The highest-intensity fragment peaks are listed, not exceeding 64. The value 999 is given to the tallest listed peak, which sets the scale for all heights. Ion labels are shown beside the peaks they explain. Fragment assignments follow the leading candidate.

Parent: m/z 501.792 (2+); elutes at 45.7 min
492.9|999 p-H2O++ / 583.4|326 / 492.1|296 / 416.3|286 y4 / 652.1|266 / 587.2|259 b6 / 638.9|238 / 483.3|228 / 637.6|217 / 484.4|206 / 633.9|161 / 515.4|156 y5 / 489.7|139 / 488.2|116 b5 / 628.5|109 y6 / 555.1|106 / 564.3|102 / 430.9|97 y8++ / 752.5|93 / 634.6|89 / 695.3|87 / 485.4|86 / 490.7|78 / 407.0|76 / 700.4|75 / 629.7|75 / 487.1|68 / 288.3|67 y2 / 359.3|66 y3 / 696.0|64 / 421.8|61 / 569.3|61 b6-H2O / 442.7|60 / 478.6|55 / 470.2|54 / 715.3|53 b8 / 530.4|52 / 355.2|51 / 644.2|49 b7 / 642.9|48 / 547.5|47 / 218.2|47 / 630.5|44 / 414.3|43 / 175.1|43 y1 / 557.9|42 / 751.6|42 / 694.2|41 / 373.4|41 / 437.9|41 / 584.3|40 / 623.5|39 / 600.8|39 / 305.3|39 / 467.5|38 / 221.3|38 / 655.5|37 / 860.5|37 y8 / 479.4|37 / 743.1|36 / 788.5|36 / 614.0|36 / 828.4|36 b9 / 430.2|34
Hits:
  AATMLVGALR (firm)
Monoisotopic mass: 1001.5692 Da | Intensity explained: 36% | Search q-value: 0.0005 | Precursor neutral mass: 1001.569 Da | Residues the ladder does not order: T3-M4

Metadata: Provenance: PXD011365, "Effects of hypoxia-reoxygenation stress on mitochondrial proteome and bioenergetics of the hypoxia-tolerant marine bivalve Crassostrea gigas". The sample under study is from Magallana gigas. Digestion: trypsin. Ion dissociation was performed by CID. Fragment masses are of low resolution, good to about 0.5 m/z.